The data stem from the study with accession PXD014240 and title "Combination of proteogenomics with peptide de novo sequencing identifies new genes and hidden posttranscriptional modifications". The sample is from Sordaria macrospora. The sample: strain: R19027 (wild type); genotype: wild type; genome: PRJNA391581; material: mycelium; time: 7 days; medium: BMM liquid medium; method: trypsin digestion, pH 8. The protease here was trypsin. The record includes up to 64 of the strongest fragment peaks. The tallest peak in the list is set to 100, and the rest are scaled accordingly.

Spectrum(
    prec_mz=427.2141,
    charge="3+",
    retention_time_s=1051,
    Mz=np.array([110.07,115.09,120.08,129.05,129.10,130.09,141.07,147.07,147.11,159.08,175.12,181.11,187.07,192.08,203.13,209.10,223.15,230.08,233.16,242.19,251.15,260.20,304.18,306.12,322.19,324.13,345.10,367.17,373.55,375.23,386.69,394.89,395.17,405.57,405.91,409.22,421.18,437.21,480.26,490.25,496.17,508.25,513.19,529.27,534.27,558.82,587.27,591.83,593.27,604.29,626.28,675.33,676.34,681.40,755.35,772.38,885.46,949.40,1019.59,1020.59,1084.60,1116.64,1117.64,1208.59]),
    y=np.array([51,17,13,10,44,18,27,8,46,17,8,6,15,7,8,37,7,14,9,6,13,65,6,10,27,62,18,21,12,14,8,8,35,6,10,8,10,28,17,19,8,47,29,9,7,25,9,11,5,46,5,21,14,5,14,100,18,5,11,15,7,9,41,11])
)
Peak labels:
y1 +K	147.11
y2 +I	260.20
y3 +D	375.23
y4 +D	490.25
y5 +N	604.29
y6 +A	675.33
y7 +P	772.38
y7²⁺	386.69
y8 +L	885.46
y11 +DAH	1208.59
b2 +AD	187.07
b4 +AH	395.17
b5 +L	508.25
b7 +PA	676.34
y1-H2O	129.10
y1-NH3	130.09
y2-H2O	242.19
y5-NH3	587.27
y7-NH3	755.35
a2	159.08
a4	367.17
a5	480.26
int(AH-CO)	181.11
int(AH)	209.10
int(HL-CO)	223.15
int(ND)	230.08
int(HL)	251.15
int(AHL)	322.19
int(DAH)	324.13
int(NDD)	345.10
int(DAHL)	437.21
int(PANDD)	513.19
int(PANDDI)	626.28
imm. H	110.07
Sequence: ADAHLPANDDIK (98%)
Bond coverage: 10 of 11
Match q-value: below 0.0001
Measured neutral mass: 1278.620 Da
Order not fixed by the main ion series: A3-H4